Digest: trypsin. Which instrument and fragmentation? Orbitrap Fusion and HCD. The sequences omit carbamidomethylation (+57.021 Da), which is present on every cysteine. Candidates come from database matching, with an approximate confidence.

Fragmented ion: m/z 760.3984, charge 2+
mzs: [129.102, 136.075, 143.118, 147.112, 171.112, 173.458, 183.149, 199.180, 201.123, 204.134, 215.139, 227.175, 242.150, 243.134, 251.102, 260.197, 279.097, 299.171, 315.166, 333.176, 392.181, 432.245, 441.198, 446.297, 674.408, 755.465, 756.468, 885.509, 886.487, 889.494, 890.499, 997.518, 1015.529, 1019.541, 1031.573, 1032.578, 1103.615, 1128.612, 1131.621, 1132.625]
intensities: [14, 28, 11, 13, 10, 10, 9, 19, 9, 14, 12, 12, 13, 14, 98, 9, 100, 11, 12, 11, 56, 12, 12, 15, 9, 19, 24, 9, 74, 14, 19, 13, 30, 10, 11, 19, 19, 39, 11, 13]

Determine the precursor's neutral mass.
1518.782 Da, i.e. (m/z − 1.00728) × 2.

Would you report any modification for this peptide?
Modifications to report: none.

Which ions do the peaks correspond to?
129.10 (y1-H2O), 136.08 (imm Y), 147.11 (y1), 199.18 (int. II-CO), 215.14 (int. IE-CO), 227.18 (int. II), 243.13 (int. IE), 251.10 (a2), 260.20 (y2), 279.10 (b2), 392.18 (b3), 441.20 (int. PDID), 446.30 (y4), 674.41 (y6), 886.49 (y8), 997.52 (y9-H2O), 1015.53 (y9), 1128.61 (y10)

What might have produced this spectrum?
DYIIEPDIDSVLK
Chance of being right: 99%

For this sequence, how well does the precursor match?
Calculated m/z: 760.3981; error: +0.3 ppm.